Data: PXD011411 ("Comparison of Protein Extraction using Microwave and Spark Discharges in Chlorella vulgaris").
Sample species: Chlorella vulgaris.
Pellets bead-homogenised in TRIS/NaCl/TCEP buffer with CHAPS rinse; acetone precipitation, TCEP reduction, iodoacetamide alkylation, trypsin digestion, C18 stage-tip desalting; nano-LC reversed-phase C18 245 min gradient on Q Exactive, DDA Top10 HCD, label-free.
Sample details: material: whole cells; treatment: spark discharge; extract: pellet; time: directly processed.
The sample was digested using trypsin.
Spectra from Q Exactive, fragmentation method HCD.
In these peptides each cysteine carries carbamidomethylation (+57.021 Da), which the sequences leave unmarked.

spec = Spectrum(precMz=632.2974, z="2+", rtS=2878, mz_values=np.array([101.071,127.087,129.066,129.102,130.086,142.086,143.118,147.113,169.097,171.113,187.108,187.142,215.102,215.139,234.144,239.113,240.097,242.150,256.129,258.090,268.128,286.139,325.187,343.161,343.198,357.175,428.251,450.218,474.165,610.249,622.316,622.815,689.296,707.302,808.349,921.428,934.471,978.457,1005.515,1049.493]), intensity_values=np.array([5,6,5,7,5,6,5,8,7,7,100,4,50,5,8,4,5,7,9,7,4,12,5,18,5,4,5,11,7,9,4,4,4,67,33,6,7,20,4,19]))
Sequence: DVAGLTPCSESK [firm, 99%]
Modified residues: only the fixed ones; Elemental formula: C51H86N14O21S; Calculated mass: 1262.5813 Da; Cleavages seen: 9 of 11; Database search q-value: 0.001; Cleavage: one end was not made by the enzyme; Residues whose order the peaks leave open: D1-V2, S9-E10
Ions assigned: int(AG-CO) (101.07); int(AG) (129.07); y1-H2O (129.10); y1-NH3 (130.09); int(VA-CO) (143.12); y1 (147.11); int(VA) (171.11); a2 (187.11); int(LT-CO) (187.14); b2 (215.10); int(LT) (215.14); y2 (234.14); int(AGL) (242.15); int(PC) (258.09); b3-H2O (268.13); b3 (286.14); b4 (343.16); int(AGLT) (343.20); y4 (450.22); int(PCSE) (474.17); y5 (610.25); y6-H2O (689.30); y6 (707.30); y7 (808.35); y8 (921.43); y9 (978.46); y10 (1049.49)